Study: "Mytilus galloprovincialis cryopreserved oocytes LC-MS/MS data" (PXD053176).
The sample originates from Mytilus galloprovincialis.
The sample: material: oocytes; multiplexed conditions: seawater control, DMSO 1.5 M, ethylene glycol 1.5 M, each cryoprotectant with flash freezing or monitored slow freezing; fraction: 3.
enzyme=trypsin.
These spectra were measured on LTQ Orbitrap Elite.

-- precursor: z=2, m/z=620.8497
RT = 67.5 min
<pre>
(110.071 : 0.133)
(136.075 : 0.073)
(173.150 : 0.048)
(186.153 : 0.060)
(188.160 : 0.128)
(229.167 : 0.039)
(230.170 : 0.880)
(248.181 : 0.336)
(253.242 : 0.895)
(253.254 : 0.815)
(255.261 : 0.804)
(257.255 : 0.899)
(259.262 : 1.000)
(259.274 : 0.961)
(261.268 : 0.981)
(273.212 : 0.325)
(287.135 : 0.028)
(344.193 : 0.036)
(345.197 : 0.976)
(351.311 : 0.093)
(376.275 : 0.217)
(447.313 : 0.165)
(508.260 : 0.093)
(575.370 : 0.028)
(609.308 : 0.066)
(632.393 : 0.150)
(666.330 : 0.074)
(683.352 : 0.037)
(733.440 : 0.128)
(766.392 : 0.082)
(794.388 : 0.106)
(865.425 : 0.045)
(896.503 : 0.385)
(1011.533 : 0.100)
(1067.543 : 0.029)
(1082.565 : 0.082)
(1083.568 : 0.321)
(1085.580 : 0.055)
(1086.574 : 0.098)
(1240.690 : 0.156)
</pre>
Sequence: [+229.1629]-N[+0.9840]YTGQAK[+229.1629], very strong
Elemental formula: C49[13C]8H91N11[15N]2O17 | Share of listed intensity explained: 31% | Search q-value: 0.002 | Order taken from the database: none
Interpreted peaks:
mz,ion
136.075,immonium Y
230.170,tag ion
287.135,internal TGQ
345.197,b1+
376.275,y1+
447.313,y2+
508.260,b2+
575.370,y3+
609.308,b3+
632.393,y4+
666.330,b4+
733.440,y5+
766.392,a5+
794.388,b5+
865.425,b6+
896.503,y6+
1240.690,precursor+